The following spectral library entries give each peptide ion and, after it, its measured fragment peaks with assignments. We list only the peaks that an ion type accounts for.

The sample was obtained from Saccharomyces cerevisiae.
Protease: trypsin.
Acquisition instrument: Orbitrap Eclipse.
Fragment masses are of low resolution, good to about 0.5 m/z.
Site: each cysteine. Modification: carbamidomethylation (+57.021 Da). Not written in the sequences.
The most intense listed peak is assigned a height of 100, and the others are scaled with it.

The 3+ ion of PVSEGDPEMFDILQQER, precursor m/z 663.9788
[304.13, 26%] (y2)
[337.33, 10%] (y5^2+)
[393.71, 7%] (y6^2+)
[432.27, 54%] (y3)
[433.28, 7%] (y3 iso1)
[451.19, 6%] (y7^2+)
[471.69, 6%] (b9^2+)
[524.70, 11%] (y8^2+)
[543.32, 19%] (y4-NH3)
[545.17, 16%] (b10^2+)
[560.33, 100%] (y4)
[561.27, 25%] (y4 iso1)
[585.25, 39%] (b6)
[602.79, 34%] (b11^2+)
[673.40, 81%] (y5)
[674.35, 27%] (y5 iso1)
[703.39, 8%] (y11^2+)
[715.91, 78%] (b13^2+)
[779.83, 12%] (b14^2+)
[786.58, 21%] (y6)
[787.46, 11%] (y6 iso1)
[811.37, 27%] (b8)
[843.90, 25%] (b15^2+)
[901.51, 26%] (y7)
[902.51, 13%] (y7 iso1)
[908.44, 43%] (b16^2+)
[942.39, 44%] (b9)
[943.41, 25%] (b9 iso1)
[1048.57, 10%] (y8)
[1049.64, 6%] (y8 iso1)
[1089.47, 19%] (b10)
[1090.49, 12%] (b10 iso1)
[1204.52, 67%] (b11)
[1205.57, 47%] (b11 iso1)
[1317.63, 36%] (b12)
[1318.57, 29%] (b12 iso1)
[1430.61, 7%] (b13)
[1431.70, 6%] (b13 iso1)
Certainty: very high